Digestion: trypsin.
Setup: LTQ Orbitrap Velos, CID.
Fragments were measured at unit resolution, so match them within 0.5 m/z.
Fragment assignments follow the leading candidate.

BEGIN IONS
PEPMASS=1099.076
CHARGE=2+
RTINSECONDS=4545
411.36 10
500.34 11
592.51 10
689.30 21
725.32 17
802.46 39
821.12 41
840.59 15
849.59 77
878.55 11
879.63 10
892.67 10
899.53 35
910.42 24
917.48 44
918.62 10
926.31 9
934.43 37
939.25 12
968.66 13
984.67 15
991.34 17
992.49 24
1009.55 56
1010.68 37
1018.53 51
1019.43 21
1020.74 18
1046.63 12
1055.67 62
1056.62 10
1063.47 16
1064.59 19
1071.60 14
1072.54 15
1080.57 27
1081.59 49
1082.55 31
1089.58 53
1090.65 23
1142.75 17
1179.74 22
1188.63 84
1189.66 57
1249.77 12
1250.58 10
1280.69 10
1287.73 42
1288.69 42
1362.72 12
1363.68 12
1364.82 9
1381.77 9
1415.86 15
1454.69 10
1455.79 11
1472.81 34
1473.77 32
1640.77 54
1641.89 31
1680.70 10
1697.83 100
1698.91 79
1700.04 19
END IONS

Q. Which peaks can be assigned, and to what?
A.
m/z 689.30: y_6
m/z 802.46: y_7
m/z 917.48: y_8
m/z 1018.53: y_9
m/z 1089.58: y_10
m/z 1188.63: y_11
m/z 1287.73: y_12
m/z 1415.86: y_13
m/z 1472.81: y_14
m/z 1640.77: y_16
m/z 821.12: y_16(2+)
m/z 1697.83: y_17
m/z 849.59: y_17(2+)
m/z 934.43: y_19(2+)
m/z 500.34: b_5
m/z 725.32: b_8
m/z 910.42: b_10
m/z 1009.55: b_11
m/z 1179.74: b_13
m/z 1280.69: b_14
m/z 1071.60: y_10-H2O
m/z 1072.54: y_10-NH3
m/z 1454.69: y_14-H2O
m/z 1455.79: y_14-NH3
m/z 840.59: y_17-H2O(2+)
m/z 992.49: b_11-NH3
m/z 918.62: y_8+i
m/z 1010.68: b_11+i
m/z 1019.43: y_9+i
m/z 1189.66: y_11+i
m/z 1288.69: y_12+i
m/z 1473.77: y_14+i
m/z 1641.89: y_16+i
m/z 1698.91: y_17+i

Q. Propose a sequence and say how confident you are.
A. LSEAVGPAGQVVATDINDEALK (very strong)

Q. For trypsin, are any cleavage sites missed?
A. No.

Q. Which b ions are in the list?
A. b5, b8, b10, b11, b13 and b14.

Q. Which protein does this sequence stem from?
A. Methyltransferase type 12 domain-containing protein (MXAN_0512, Q1DEZ2), residues 128 to 149.